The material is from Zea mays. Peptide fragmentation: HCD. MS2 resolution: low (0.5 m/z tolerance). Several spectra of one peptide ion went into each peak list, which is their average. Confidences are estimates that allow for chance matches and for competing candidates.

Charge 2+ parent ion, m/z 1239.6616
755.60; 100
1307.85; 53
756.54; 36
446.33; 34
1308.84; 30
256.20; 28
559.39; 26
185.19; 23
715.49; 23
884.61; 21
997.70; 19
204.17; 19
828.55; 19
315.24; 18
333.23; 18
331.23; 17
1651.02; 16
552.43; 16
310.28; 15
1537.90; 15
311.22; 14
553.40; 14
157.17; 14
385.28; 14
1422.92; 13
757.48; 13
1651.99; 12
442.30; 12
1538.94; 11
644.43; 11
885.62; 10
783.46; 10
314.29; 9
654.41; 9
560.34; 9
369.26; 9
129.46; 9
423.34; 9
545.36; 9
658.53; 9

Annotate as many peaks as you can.
a2 = 157.17; b2 = 185.19; y2 = 204.17; b3 = 256.20; y3-H2O = 315.24; y3 = 333.23; b4 = 369.26; y4 = 446.33; y5 = 559.39; y5 M+1 = 560.34; y12 2+ = 654.41; y6 = 658.53; b7 = 715.49; y7 = 755.60; y7 M+1 = 756.54; b8 = 828.55; y8 = 884.61; y8 M+1 = 885.62; y9 = 997.70; y12 = 1307.85; y12 M+1 = 1308.84; y13 = 1422.92; y14 = 1537.90; y14 M+1 = 1538.94; y15 = 1651.02; y15 M+1 = 1651.99

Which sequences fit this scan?
AIALEC(cam)GILDDPNVLEPVIIEGK
Estimated confidence: almost certain, 99%

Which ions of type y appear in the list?
y2, y3, y4, y5, y6, y7, y8, y9, y12, y13, y14 and y15.

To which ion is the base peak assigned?
m/z 755.60 is labelled y7, which refers to the last 7 residues (PVIIEGK), charge 1+.

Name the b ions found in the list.
b2, b3, b4, b7 and b8.

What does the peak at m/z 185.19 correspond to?
Identity of m/z 185.19: b2 - the first 2 residues (AI), charge 1+.